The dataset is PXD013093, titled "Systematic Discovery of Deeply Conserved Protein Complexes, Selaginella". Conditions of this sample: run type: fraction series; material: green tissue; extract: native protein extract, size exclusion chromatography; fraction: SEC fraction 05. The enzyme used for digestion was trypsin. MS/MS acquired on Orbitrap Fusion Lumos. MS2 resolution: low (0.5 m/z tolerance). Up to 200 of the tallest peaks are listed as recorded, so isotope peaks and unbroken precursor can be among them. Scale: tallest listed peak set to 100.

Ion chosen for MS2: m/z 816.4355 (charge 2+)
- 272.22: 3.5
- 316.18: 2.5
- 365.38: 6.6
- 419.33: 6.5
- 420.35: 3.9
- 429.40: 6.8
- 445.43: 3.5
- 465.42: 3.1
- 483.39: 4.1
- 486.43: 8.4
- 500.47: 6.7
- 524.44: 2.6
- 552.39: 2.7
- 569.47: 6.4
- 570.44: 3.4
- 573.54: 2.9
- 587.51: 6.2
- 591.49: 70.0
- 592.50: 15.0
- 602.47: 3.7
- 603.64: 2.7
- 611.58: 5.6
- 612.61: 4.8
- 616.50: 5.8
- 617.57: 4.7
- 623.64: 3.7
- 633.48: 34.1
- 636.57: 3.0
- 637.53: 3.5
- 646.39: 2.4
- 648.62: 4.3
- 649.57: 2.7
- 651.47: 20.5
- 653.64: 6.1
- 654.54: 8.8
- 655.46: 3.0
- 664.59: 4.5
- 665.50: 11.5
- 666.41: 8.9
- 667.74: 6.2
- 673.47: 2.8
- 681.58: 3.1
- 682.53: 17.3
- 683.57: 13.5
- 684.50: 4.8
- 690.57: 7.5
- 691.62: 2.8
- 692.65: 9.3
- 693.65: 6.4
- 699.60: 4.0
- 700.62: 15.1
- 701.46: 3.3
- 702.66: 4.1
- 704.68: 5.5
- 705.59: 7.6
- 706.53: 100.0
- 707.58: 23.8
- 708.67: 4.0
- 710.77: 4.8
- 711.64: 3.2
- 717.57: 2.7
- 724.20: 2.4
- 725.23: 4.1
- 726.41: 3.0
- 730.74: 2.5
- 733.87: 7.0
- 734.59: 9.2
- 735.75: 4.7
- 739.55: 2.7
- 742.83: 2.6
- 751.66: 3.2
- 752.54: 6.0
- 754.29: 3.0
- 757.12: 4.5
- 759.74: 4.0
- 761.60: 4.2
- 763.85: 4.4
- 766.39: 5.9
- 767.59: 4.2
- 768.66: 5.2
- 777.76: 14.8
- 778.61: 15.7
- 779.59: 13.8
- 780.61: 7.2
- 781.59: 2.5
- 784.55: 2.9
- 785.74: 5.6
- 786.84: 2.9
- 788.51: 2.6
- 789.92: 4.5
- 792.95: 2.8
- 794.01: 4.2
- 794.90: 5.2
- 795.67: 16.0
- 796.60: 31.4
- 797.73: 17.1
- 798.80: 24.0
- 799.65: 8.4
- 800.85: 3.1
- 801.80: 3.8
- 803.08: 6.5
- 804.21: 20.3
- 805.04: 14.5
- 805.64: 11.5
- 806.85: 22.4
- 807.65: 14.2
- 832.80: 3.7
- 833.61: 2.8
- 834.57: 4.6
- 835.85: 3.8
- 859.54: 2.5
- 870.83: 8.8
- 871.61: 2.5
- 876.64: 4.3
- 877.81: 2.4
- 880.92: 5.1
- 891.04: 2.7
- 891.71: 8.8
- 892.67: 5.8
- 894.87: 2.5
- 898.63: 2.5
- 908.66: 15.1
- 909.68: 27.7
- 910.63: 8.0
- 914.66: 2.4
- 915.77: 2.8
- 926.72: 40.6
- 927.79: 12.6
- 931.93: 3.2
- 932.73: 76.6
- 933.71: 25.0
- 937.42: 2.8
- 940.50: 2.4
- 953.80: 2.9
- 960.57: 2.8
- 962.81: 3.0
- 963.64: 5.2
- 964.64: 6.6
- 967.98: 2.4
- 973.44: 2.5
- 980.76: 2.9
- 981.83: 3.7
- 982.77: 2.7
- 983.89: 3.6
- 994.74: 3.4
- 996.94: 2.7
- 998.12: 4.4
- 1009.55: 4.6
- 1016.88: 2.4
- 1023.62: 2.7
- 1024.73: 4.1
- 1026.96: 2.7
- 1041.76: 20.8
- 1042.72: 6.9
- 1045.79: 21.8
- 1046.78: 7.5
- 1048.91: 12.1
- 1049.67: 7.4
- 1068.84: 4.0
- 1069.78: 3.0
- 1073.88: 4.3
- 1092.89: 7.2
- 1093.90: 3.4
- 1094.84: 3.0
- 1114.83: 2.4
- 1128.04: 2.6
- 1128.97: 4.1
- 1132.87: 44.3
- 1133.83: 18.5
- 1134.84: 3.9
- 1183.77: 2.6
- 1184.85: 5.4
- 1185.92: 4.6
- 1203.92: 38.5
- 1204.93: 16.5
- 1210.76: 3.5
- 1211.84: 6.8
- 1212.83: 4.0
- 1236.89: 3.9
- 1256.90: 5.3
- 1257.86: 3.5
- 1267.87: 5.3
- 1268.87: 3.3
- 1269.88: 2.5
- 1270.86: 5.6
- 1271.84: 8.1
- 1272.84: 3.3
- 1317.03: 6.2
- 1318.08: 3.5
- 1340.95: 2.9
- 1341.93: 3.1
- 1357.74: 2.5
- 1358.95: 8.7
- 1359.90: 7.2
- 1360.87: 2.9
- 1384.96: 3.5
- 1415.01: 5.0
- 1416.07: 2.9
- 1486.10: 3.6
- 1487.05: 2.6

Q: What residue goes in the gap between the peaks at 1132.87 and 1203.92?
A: The difference is 71.05, which corresponds to alanine (A), residue mass 71.04.

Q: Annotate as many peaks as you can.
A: y3 365.38, b4 429.40, b5-NH3 483.39, b5 500.47, b6-H2O 569.47, b6 587.51, y5 591.49, y5 M+1 592.50, b7-H2O 682.53, b7 700.62, b7 M+1 701.46, y6 706.53, y6 M+1 707.58, b8-H2O 795.67, b8-NH3 796.60, b8-NH3 M+1 797.73, b9-H2O 908.66, b9-NH3 909.68, b9-NH3 M+1 910.63, y8-H2O 914.66, b9 926.72, b9 M+1 927.79, y8 932.73, y8 M+1 933.71, b10-NH3 1024.73, b10 1041.76, b10 M+1 1042.72, y9 1045.79, y9 M+1 1046.78, y10-H2O 1114.83, y10 1132.87, y10 M+1 1133.83, y11 1203.92, y11 M+1 1204.93, b12 1267.87, b12 M+1 1268.87

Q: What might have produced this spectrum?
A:
- NSNLASLLIDPEFAK, probability 0.99